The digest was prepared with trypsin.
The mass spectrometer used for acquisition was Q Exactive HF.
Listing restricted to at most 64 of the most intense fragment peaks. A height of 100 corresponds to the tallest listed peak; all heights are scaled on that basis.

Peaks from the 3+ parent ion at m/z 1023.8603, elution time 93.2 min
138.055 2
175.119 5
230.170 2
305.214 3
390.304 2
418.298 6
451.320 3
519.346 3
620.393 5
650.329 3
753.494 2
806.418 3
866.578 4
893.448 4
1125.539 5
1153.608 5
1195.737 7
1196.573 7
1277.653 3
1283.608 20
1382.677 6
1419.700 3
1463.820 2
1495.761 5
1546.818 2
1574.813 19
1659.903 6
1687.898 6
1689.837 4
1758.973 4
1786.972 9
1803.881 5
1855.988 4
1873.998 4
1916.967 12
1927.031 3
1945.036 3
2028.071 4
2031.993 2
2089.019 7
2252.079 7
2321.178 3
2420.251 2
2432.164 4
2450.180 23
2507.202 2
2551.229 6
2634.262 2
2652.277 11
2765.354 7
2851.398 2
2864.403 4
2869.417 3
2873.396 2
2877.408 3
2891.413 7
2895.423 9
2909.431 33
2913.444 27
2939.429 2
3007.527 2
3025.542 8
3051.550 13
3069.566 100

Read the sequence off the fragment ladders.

With m/z 1023.8603 and charge 3+, the precursor has a neutral mass of 3068.559 Da.

Series: y; read from: C-terminus; start: water plus a proton (19.018):
y1 175.119: +156.101 = R
y 650.329: +475.210 = an unassigned stretch
y 806.418: +156.089 = a gap (could be R, or G + V, in either order)
y 893.448: +87.030 = S
y 1125.539: +232.091 = a gap (could be M + T, in either order)
y 1196.573: +71.034 = A
y 1283.608: +87.035 = S
y 1382.677: +99.069 = V
y 1495.761: +113.084 = L/I
y 1689.837: +194.076 = H(+57.02)
y 1803.881: +114.044 = N
y 1916.967: +113.086 = L/I
y 2031.993: +115.026 = D
y 2089.019: +57.026 = G
y 2252.079: +163.060 = Y
y 2450.180: +198.101 = a gap (could be P + T, in either order)
y 2551.229: +101.049 = T
y 2652.277: +101.048 = T
Interval from the last y ion to the full peptide (MH+): 417.29 = L/I with the terminal +304.21

b ladder (N-terminus first), start = proton (1.007):
b1 418.298: +417.291 = L/I with the terminal +304.21
b2 519.346: +101.048 = T
b3 620.393: +101.047 = T
b 1153.608: +533.215 = an unassigned stretch
b 1574.813: +421.205 = an unassigned stretch
b 1687.898: +113.085 = L/I
b 1786.972: +99.074 = V
b 1873.998: +87.026 = S
b 1945.036: +71.038 = A
b 2321.178: +376.142 = an unassigned stretch
b 2420.251: +99.073 = V

Across the two ladders, b 2321.178 to the complement of y 806.418: 57.02 = G

Combined: [+304.2071]-LTT{198.101}YGDLNH[+57.0215]LVSA{232.091}SGV{475.210}R. These steps give only the mass of each gap. L is written for L/I.

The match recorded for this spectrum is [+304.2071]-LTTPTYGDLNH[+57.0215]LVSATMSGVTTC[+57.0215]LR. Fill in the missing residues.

PT weighs 198.100, for the gap of 198.101.
TM weighs 232.088, for the gap of 232.091.
TTC[+57.0215]L weighs 475.210, for the gap of 475.210.
Calculated mass 3068.560 Da; observed 3068.559 Da.

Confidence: probable
Assignments:
prec	3069.566
y22	2450.180
y12	1283.608
b11	1574.813
y17	1916.967
y24	2652.277
b13	1786.972
y19	2089.019
b23-17	2765.354
y20	2252.079
y11	1196.573
a12	1659.903
b12	1687.898
b1	418.298
y23	2551.229
y13	1382.677
y10	1125.539
b3	620.393
y16	1803.881
y14	1495.761
y1	175.119
b8	1153.608
b14	1873.998
y22-18	2432.164
a13	1758.973
b16-18	2028.071
y15	1689.837
y8	893.448
b14-18	1855.988
y7	806.418
b2	519.346
b19	2321.178
b15	1945.036
whole tag	305.214
y5	650.329
b15-18	1927.031
y18	2031.993
b20	2420.251
a1	390.304
y24-18	2634.262
a11	1546.818